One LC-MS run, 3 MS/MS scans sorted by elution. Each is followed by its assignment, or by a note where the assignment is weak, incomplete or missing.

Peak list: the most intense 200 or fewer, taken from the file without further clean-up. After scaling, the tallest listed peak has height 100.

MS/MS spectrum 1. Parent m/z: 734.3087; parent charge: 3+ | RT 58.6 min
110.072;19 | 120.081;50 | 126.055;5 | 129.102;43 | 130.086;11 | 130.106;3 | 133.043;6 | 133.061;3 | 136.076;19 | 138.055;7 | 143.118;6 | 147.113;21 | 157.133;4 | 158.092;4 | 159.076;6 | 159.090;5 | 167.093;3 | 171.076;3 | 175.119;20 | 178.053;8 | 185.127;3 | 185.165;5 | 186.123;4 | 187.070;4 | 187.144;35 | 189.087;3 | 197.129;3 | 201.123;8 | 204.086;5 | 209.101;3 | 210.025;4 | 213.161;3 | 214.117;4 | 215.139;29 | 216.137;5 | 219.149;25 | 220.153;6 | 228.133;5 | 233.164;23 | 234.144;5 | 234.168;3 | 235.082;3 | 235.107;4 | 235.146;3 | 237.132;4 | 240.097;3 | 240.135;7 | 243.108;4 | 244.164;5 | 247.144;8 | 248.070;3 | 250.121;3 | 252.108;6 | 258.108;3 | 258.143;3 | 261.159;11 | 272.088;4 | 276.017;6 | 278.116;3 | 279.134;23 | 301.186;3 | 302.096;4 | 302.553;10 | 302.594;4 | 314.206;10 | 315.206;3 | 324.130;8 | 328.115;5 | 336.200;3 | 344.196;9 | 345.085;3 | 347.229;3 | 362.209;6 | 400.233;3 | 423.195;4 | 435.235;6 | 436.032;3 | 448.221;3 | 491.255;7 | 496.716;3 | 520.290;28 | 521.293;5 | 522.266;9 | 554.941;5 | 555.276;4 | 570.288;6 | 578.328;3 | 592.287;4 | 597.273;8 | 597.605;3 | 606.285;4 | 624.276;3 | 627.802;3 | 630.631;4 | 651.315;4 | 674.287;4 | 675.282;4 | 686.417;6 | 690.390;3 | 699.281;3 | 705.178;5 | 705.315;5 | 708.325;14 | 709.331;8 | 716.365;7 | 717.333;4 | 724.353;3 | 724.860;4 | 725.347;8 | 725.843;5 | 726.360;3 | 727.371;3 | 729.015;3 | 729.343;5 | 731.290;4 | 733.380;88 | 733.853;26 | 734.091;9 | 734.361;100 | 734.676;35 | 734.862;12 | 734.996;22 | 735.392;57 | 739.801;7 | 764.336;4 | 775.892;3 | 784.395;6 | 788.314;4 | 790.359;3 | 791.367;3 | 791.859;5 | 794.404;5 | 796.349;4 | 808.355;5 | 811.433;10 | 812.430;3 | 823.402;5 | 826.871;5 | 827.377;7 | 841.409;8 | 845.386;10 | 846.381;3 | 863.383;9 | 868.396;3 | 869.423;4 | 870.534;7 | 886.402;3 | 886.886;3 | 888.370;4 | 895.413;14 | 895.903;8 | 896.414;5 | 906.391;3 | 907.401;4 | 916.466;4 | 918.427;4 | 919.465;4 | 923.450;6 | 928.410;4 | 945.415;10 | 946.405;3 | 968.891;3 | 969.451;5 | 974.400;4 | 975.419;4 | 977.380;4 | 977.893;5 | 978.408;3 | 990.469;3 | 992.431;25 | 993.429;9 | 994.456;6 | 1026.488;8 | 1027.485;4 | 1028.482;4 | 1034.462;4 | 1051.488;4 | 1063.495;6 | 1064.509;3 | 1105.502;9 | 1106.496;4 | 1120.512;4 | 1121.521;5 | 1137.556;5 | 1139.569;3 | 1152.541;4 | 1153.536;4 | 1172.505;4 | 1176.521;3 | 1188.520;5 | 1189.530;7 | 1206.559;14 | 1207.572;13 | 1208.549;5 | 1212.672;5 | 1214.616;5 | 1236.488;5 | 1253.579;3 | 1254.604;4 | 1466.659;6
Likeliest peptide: VFDC[Carbamidomethyl]SLNQEDM[Oxidation]HGESPYR isolated at M+1
Reliability: 0.99
Bonds covered: 11 of 17
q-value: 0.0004
From protein: Vesicle-fusing ATPase (GEV33_010984, A0A8J6HBT9)
Precursor neutral mass: 2199.904 Da (M+1 peak)
Residues the ladder does not order: V1-F2, D3-S5, N7-Q8, E9-D10, P16-Y17
Interpreted peaks: H immonium at 110.072, F immonium at 120.081, C(cam) immonium at 133.043, Y immonium at 136.076, y1-NH3+ at 158.092, y1+ at 175.119, a2+ at 219.149, a2+ isotope at 220.153, b2+ at 247.144, internal HGE at 324.130, y7++ at 423.195, y3+ at 435.235, y8++ at 496.716, y4+ at 522.266, y5+ at 651.315, y6+ at 708.325, y6+ isotope at 709.331, y12-NH3++ at 731.290, y12++ at 739.801, y13++ at 796.349, y7-H2O+ at 827.377, y7+ at 845.386, y7+ isotope at 846.381, b8-H2O+ at 946.405, y16-NH3++ at 968.891, y8-H2O+ at 974.400, y16++ at 977.380, y8+ at 992.431, y8+ isotope at 993.429, y10+ at 1236.488

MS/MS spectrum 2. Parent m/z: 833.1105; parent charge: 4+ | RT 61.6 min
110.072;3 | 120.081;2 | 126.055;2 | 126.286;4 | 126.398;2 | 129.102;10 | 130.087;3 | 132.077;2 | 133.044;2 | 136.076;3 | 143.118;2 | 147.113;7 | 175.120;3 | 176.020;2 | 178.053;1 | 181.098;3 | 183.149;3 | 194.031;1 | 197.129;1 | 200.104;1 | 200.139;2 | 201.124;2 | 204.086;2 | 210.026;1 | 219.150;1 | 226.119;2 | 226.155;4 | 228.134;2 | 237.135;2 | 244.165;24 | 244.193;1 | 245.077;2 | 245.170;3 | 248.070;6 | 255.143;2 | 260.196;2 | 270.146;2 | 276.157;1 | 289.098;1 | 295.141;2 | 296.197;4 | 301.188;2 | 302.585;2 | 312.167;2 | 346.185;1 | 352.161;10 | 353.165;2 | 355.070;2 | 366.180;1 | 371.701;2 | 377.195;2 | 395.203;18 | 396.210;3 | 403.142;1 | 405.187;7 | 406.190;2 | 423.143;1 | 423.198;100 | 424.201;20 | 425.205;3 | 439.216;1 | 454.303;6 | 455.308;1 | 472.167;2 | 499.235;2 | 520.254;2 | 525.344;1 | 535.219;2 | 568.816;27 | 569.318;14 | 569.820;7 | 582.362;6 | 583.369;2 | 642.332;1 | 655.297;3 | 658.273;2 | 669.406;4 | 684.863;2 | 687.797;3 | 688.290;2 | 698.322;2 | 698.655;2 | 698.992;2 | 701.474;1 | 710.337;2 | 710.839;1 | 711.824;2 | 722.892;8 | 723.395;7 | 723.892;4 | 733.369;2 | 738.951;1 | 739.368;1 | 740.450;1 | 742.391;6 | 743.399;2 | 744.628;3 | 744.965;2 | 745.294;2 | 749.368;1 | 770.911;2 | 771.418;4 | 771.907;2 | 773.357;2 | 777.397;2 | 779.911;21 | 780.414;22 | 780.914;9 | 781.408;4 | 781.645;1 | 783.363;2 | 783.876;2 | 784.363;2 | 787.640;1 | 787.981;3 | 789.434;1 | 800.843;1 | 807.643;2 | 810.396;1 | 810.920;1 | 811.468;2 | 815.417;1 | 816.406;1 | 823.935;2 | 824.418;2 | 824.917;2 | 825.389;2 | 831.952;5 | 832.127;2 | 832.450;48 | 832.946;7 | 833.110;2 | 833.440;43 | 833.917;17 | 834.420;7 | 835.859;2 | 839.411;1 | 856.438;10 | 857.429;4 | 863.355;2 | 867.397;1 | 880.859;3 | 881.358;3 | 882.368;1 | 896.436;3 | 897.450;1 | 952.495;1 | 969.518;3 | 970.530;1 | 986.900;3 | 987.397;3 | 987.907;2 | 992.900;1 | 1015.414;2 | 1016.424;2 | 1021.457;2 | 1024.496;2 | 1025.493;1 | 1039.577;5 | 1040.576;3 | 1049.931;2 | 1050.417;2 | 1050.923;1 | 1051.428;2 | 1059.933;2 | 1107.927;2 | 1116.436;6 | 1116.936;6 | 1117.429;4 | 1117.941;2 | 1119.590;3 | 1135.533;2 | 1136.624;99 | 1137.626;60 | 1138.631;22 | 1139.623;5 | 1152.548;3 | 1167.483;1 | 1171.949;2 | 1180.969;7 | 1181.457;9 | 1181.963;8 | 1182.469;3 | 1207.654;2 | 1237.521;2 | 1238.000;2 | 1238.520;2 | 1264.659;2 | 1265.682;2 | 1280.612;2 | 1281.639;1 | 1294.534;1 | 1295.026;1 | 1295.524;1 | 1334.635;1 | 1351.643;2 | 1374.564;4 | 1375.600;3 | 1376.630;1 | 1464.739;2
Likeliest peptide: SC[Carbamidomethyl]IAGH[Carbamidomethyl]LHC[Carbamidomethyl]SGHPEC[Carbamidomethyl]PDGSDELNC[Carbamidomethyl]GAPIPK
Reliability: 0.15
Other candidates: SC[Carbamidomethyl]IAGHLH[Carbamidomethyl]C[Carbamidomethyl]SGHPEC[Carbamidomethyl]PDGSDELNC[Carbamidomethyl]GAPIPK [0.15]
Same sequence; the site is what is uncertain.
Precursor neutral mass: 3328.413 Da
Interpreted peaks, taking the likeliest candidate: H immonium at 110.072, y1-H2O+ at 129.102, y1-NH3+ at 130.087, C(cam) immonium at 133.044, y1+ at 147.113, internal GAP at 226.119, y2-H2O+ at 226.155, y2+ at 244.165, y2+ isotope at 245.170, b2+ at 248.070, internal C[Carbamidomethyl]GA at 289.098, y7++ at 371.701, internal NC[Carbamidomethyl]GA at 403.142, y4+ at 454.303, y4+ isotope at 455.308, internal PDGSD at 472.167, y5+ at 525.344, y6+ at 582.362, y6+ isotope at 583.369, b17+++ at 658.273, b12++ at 687.797, y7+ at 742.391, y7+ isotope at 743.399, b20+++ at 744.628, b20+++ isotope at 744.965, b20+++ 2nd isotope at 745.294, b21+++ at 787.640, b21+++ isotope at 787.981, b14++ at 800.843, precursor++++ at 833.110, y8-NH3+ at 839.411, y8+ at 856.438, b23+++ at 863.355, b15++ at 880.859, b15++ isotope at 881.358, y9-NH3+ at 952.495, y9+ at 969.518, b17++ at 986.900, b17++ isotope at 987.397, b17++ 2nd isotope at 987.907, b18++ at 1015.414, b19-H2O++ at 1049.931, b20++ at 1116.436, b20++ isotope at 1116.936, b20++ 2nd isotope at 1117.429, b21-H2O++ at 1171.949, b21++ at 1180.969, b11+ at 1237.521, b11+ isotope at 1238.520, b23++ at 1294.534, b23++ isotope at 1295.026, b23++ 2nd isotope at 1295.524, b12+ at 1374.564

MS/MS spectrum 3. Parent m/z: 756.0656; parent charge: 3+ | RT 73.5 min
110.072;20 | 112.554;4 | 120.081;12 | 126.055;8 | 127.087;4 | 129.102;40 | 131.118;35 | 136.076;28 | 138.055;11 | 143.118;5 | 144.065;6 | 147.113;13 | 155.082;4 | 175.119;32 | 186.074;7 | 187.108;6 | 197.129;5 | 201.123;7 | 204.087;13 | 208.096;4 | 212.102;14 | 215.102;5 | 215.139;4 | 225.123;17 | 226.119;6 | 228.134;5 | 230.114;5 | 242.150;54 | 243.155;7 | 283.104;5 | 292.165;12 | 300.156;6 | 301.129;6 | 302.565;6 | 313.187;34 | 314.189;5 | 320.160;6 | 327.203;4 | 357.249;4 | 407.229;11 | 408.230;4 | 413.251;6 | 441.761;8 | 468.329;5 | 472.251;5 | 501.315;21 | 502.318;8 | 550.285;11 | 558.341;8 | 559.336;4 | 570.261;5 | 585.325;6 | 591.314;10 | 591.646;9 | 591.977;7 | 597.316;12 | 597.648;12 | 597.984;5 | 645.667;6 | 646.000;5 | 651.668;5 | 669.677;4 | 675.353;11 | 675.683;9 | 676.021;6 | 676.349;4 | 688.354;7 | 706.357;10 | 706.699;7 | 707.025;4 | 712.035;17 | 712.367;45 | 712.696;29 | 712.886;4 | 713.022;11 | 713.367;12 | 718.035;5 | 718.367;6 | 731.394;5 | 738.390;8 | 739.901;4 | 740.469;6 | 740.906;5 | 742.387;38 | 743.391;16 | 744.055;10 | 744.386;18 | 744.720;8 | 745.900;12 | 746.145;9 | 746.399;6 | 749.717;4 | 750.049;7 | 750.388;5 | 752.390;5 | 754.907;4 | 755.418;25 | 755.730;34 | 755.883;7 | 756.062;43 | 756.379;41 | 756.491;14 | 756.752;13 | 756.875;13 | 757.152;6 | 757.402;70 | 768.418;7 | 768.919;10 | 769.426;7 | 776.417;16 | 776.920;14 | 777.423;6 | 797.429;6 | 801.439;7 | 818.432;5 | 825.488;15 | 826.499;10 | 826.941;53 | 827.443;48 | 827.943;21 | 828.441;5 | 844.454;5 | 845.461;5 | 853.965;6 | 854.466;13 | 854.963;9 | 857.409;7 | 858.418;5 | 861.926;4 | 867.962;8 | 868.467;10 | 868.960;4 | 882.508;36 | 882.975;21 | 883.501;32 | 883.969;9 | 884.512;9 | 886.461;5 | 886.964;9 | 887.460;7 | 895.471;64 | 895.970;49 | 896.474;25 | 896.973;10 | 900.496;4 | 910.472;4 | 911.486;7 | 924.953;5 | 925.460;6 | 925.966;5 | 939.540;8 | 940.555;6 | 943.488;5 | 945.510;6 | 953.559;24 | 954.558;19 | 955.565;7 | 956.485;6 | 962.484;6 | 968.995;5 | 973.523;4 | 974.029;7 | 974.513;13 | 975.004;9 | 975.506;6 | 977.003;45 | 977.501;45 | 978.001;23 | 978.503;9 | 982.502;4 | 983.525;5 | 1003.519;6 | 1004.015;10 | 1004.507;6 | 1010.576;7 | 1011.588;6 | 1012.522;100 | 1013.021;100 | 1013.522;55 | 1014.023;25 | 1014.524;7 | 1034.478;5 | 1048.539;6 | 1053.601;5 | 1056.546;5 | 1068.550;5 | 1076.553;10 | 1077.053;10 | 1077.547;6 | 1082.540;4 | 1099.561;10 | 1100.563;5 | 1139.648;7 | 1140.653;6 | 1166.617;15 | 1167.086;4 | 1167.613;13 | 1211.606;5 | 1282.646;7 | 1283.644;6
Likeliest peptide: LQAYHTQTRPLVDYYQIR isolated at M+1
Reliability: 0.99
Bonds covered: 11 of 17
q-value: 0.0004
From protein: Adenylate kinase (Ak2, A0A8J6HLA2)
Precursor neutral mass: 2265.175 Da (M+1 peak)
Residues the ladder does not order: Q7-R9, P10-L11, Y14-I17
Interpreted peaks: H immonium at 110.072, Y immonium at 136.076, y1+ at 175.119, internal VD-CO at 187.108, internal TQ-H2O at 212.102, internal VD at 215.102, b2-NH3+ at 225.123, internal TQ at 230.114, b2+ at 242.150, b2+ isotope at 243.155, internal YH at 301.129, b3+ at 313.187, b3+ isotope at 314.189, b9++ at 550.285, y15+++ at 651.668, y16+++ at 675.353, y16+++ isotope at 675.683, y16+++ 2nd isotope at 676.021, y16+++ 3rd isotope at 676.349, y17+++ at 718.035, y17+++ isotope at 718.367, y5+ at 742.387, y5+ isotope at 743.391, precursor-NH3+++ at 750.049, precursor-NH3+++ isotope at 750.388, precursor+++ at 755.730, precursor+++ isotope at 756.062, y12++ at 776.417, y12++ isotope at 776.920, y12++ 2nd isotope at 777.423, y13-NH3++ at 818.432, y13++ at 826.941, y13++ isotope at 827.443, y13++ 2nd isotope at 827.943, y13++ 3rd isotope at 828.441, y6+ at 857.409, y6+ isotope at 858.418, y14-H2O++ at 886.461, y14-NH3++ at 886.964, y14-NH3++ isotope at 887.460, y14++ at 895.471, y14++ isotope at 895.970, y14++ 2nd isotope at 896.474, y14++ 3rd isotope at 896.973, y7+ at 956.485, y15++ at 977.003, y15++ isotope at 977.501, y15++ 2nd isotope at 978.001, y15++ 3rd isotope at 978.503, y16-H2O++ at 1003.519, y16-NH3++ at 1004.015, y16++ at 1012.522, y16++ isotope at 1013.021, y16++ 2nd isotope at 1013.522, y16++ 3rd isotope at 1014.023, y17++ at 1076.553, y17++ isotope at 1077.053, y17++ 2nd isotope at 1077.547, b9-NH3+ at 1082.540, b9+ at 1099.561, b9+ isotope at 1100.563, y9+ at 1166.617, y9+ isotope at 1167.613

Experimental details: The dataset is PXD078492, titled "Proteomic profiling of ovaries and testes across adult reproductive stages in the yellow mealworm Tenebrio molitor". The material is from Tenebrio molitor. Conditions of this sample: material: ovary; time: 1 days post-eclosion. Protease: trypsin. Instrument and fragmentation method: Q Exactive HF, HCD.